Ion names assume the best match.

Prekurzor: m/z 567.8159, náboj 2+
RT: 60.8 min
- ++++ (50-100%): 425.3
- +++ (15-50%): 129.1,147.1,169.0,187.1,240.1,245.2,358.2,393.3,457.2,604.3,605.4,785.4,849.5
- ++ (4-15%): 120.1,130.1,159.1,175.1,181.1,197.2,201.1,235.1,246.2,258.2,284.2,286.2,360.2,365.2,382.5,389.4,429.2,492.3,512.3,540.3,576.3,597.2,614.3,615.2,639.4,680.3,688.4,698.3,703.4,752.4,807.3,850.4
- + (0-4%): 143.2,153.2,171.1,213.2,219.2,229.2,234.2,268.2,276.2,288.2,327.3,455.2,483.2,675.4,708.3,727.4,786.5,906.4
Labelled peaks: immonium F at 120.1 | y1-H2O at 129.1 | y1 at 147.1 | a2 at 159.1 | b2-H2O at 169.0 | b2 at 187.1 | y2-NH3 at 229.2 | y2 at 246.2 | a3 at 258.2 | b3-H2O at 268.2 | b3 at 286.2 | b4-H2O at 365.2 | y3 at 393.3 | y7²⁺ at 425.3 | y4 at 492.3 | b5-H2O at 512.3 | y5 at 605.4 | y6 at 752.4 | y7 at 849.5 | y7 iso1 at 850.4
Shortlist:
1. EGVPM[Oxidation]LVFVK: 0.99
PTMs: oxidation on M5; Backbone bonds with an ion: 8 of 9; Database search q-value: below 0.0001; Source protein: Uncharacterized protein (SPN3US_0176, G5DER9); Location: 45-54; Precursor neutral mass: 1133.617 Da; Order not fixed by the main ion series: E1-G2

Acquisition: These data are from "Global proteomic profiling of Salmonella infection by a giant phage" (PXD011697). The origin of the sample is Salmonella phage SPN3US. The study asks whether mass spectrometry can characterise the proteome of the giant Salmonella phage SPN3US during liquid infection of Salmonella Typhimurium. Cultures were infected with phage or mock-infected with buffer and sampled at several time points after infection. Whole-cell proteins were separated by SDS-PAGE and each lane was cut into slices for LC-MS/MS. Sample details: material: cells; medium: M9CA medium with glucose. Protein digestion was performed with trypsin. Instrument of acquisition: Orbitrap Fusion Lumos. Fragment masses are of low resolution, good to about 0.5 m/z.